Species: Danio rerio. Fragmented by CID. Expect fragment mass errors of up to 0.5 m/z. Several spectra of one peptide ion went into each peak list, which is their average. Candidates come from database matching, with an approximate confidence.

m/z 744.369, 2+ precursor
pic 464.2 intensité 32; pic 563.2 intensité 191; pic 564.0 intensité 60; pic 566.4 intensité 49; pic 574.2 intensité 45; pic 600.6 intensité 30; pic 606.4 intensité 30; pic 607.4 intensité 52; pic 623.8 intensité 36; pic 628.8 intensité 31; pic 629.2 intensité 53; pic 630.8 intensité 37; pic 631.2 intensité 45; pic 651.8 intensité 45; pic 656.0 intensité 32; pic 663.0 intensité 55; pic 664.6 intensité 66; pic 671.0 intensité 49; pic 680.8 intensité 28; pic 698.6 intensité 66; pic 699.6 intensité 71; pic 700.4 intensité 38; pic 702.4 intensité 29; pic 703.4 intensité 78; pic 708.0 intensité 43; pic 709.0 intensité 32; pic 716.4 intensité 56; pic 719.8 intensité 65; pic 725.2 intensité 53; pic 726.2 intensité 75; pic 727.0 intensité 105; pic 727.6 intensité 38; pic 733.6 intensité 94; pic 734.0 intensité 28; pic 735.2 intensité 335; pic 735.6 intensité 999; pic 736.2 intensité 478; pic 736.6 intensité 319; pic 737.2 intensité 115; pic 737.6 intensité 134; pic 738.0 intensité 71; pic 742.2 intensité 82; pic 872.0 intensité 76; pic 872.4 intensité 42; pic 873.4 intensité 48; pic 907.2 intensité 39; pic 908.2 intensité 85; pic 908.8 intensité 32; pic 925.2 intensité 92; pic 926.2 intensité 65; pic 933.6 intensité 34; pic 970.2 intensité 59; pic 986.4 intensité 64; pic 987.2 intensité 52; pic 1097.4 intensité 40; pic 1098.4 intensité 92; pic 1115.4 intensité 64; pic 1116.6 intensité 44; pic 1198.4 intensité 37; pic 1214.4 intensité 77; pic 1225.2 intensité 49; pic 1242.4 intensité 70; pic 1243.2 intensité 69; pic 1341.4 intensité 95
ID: C(+57.02)LVENHGDVAFVK
Confidence in the match: almost certain
Modified residues: carbamidomethylation on C1
Molecular formula: C65H102N18O20S
Ion assignments: 464.2 -> y4 | 563.2 -> y5 | 725.2 -> a6 | 735.6 -> prec-H2O++ | 907.2 -> b8-H2O | 908.2 -> b8-NH3 | 925.2 -> b8 | 926.2 -> b8 iso1 | 986.4 -> y9 | 1097.4 -> y10-H2O | 1098.4 -> y10-NH3 | 1115.4 -> y10 | 1116.6 -> y10 iso1 | 1242.4 -> b11 | 1341.4 -> b12